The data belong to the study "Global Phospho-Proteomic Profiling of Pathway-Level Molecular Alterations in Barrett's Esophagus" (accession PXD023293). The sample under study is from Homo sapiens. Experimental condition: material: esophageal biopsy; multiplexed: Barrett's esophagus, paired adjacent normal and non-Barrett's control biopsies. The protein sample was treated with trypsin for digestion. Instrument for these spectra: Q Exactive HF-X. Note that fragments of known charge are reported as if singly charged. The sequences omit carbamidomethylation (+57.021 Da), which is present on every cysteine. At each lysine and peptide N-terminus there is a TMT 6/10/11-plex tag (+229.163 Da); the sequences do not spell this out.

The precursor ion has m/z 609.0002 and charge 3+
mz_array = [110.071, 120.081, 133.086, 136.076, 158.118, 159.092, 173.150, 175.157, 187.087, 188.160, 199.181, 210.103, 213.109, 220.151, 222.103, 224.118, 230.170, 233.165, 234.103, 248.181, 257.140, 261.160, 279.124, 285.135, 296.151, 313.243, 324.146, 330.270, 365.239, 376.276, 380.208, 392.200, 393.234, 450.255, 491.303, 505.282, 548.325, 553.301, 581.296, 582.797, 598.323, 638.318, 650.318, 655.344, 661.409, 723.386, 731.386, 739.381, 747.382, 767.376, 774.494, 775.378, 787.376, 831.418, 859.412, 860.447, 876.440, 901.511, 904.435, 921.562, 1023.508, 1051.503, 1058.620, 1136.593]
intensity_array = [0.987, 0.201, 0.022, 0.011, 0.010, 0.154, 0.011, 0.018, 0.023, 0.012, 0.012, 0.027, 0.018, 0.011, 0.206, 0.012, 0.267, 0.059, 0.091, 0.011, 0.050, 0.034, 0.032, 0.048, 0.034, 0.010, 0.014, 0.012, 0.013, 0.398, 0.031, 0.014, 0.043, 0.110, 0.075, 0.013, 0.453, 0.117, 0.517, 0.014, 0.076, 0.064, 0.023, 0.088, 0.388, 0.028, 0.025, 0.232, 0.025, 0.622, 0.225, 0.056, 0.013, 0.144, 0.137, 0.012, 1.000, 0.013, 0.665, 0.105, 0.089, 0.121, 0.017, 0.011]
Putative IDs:
1. YGMWHFLLGDK, 0.99
Formula: C82[13C]8H131N17[15N]2O19S | Theoretical neutral mass: 1823.9798 Da | Precursor error: -0.6 ppm | Intensity explained: 84% | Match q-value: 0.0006 | Taxon: Homo sapiens | Observed mass: 1823.979 Da
Peak annotations: [(110.071, "imm. H"), (120.081, "imm. F"), (136.076, "imm. Y"), (159.092, "imm. W"), (230.170, "whole tag"), (233.165, "internal FL-CO"), (257.140, "internal HF-CO"), (261.160, "internal FL"), (285.135, "internal HF"), (296.151, "internal WH-CO"), (324.146, "internal WH"), (365.239, "a1"), (376.276, "y1"), (393.234, "b1"), (450.255, "b2"), (491.303, "y2"), (548.325, "y3"), (553.301, "a3"), (581.296, "b3"), (582.797, "b7^2"), (661.409, "y4"), (739.381, "a4"), (767.376, "b4"), (774.494, "y5"), (876.440, "a5"), (904.435, "b5"), (921.562, "y6"), (1023.508, "a6"), (1051.503, "b6"), (1058.620, "y7")]